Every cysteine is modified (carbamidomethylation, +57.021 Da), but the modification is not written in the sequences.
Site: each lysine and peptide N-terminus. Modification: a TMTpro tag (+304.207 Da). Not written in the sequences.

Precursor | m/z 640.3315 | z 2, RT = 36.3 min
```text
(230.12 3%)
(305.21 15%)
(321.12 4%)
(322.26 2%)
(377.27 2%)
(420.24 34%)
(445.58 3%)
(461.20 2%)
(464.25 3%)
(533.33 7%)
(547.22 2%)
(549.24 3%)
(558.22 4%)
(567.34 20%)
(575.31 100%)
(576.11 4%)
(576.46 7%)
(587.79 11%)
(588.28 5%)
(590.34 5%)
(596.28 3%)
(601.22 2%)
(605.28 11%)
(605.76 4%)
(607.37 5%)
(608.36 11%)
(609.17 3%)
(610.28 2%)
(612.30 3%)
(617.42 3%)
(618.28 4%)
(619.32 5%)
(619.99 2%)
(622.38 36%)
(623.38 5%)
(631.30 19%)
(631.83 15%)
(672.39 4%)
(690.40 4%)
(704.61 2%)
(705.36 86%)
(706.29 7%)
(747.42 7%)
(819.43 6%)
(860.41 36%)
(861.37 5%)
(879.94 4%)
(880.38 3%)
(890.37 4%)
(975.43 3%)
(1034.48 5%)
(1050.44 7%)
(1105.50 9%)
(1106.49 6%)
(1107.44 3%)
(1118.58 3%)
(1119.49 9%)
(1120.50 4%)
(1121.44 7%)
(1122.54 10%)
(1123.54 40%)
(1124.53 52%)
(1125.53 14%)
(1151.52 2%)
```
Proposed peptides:
- DLGDNAGSAR [0.99]
Modifications: only the fixed ones
Calculated mass: 1278.6489 Da
Error: -0.3 ppm
Share of listed intensity explained: 49%
Bond coverage: 8 of 9
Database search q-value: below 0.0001
From protein: Aminopeptidase N (KY5_7107c, A0A291QL00)
Residues: 246-255
Species: Streptomyces formicae
Residues the ladder does not order: G7-S8
Ion assignments: 575.31 = y(6) | 705.36 = b(4) | 860.41 = y(9) | 420.24 = b(1) | 631.30 = p-18^2+ | 1105.50 = b(9) | 533.33 = b(2) | 706.29 = b(4) M+1 | 747.42 = y(8) | 819.43 = b(5) | 1106.49 = b(9) M+1 | 590.34 = b(3) | 861.37 = y(9) M+1 | 1034.48 = b(8) | 890.37 = b(6) | 672.39 = y(7)-18 | 690.40 = y(7) | 558.22 = y(6)-17 | 461.20 = y(5)

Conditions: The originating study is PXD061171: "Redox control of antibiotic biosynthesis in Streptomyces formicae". The biological material was derived from Streptomyces formicae. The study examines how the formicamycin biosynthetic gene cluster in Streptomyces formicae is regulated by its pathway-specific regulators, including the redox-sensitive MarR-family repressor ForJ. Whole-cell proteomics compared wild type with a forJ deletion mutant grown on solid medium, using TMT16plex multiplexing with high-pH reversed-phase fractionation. Recorded for this sample: material: whole-cell biomass; medium: SFM agar; time: 5 days growth. Cleaved with trypsin. Precursors were fragmented using CID; instrument: Orbitrap Eclipse. Fragment m/z values are accurate only to about 0.5.